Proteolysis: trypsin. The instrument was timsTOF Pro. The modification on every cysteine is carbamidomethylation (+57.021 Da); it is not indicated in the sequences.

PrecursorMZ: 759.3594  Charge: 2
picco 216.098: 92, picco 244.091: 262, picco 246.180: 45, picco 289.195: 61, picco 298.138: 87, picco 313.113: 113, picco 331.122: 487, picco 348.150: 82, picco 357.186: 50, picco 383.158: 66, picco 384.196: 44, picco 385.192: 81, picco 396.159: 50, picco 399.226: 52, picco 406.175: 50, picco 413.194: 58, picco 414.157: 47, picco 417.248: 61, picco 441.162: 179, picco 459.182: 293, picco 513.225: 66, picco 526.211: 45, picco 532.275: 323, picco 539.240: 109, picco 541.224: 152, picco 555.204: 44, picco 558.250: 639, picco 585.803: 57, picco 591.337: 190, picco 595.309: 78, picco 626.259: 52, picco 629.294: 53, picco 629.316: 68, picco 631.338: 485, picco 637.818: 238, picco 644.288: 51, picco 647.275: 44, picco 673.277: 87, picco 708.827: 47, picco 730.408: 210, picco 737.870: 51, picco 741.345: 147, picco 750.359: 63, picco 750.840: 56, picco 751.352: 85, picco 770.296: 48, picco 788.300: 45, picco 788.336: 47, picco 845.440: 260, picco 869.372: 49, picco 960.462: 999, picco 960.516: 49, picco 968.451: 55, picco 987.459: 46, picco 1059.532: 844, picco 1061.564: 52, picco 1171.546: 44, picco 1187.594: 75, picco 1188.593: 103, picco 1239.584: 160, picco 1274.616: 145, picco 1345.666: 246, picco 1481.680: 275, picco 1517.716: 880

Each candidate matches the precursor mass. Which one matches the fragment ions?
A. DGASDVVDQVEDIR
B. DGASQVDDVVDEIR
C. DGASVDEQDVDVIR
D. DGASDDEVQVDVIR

B, namely DGASQVDDVVDEIR. Matched fragment ions of the b and y series: 9 for A, 17 for B, 6 for C and 6 for D.

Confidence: 0.99
Interpreted peaks:
960.46	y8+
1059.53	y9+
558.25	b6+
331.12	b4+
631.34	y5+
532.28	y4+
459.18	b5+
244.09	b3+
845.44	y7+
1345.67	y12+
637.82	y11++
730.41	y6+
541.22	b6-NH3+
1274.62	y11+
313.11	b4-H2O+
1188.59	y10+ M+1
216.10	a3+
673.28	b7+
1187.59	y10+
750.36	parent-H2O++
417.25	y3+
750.84	parent-NH3++
629.29	y11-NH3++
869.37	b9-H2O+
770.30	b8-H2O+
788.30	b8+